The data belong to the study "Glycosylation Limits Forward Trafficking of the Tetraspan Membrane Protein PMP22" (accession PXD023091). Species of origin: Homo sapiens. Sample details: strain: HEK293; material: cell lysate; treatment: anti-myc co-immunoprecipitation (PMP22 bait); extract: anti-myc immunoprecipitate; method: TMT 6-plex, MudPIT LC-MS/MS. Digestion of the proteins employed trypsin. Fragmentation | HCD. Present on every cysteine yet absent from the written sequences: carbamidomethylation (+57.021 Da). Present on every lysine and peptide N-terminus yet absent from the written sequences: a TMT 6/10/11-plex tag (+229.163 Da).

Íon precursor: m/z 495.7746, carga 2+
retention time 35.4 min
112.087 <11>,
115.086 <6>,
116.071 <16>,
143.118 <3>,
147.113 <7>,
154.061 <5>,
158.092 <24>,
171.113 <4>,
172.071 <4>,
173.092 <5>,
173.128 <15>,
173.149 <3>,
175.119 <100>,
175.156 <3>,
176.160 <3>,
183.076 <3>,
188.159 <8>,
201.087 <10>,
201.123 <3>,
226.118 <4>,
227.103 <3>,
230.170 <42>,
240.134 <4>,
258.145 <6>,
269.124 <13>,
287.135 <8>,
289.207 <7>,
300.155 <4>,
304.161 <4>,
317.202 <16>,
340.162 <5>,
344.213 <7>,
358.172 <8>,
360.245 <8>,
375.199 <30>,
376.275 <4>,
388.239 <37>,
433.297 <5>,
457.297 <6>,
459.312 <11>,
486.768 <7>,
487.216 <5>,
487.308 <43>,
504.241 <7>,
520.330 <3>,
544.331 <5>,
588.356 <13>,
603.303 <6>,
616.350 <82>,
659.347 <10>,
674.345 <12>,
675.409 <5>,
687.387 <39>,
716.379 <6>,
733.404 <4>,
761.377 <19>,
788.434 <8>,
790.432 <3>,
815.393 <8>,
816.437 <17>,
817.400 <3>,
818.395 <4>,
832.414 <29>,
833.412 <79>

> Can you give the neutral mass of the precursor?
989.535 Da, calculated as (m/z − 1.00728) × 2.

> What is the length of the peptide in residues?
Number of residues: 7.

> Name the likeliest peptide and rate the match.
SAVEAER (confidence 0.99)

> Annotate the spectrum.
112.087 is immonium R-NH3, 143.118 is internal-AV-CO, 158.092 is y1-NH3, 171.113 is internal-AV, 173.092 is internal-EA-CO, 175.119 is y1, 183.076 is internal-EA-H2O, 201.087 is internal-EA, 230.170 is intact tag, 287.135 is y2-NH3, 289.207 is a1, 300.155 is internal-AVE, 304.161 is y2, 317.202 is b1, 358.172 is y3-NH3, 360.245 is a2, 375.199 is y3, 388.239 is b2, 459.312 is a3, 486.768 is p-H2O(2+), 487.216 is y4-NH3, 487.308 is b3, 504.241 is y4, 588.356 is a4, 616.350 is b4, 674.345 is y6, 687.387 is b5, 788.434 is a6, 816.437 is b6

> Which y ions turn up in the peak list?
y1, y2, y3, y4 and y6.

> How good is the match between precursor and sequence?
m/z (calc) = 495.7745; error = +0.2 ppm.

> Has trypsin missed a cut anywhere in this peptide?
No.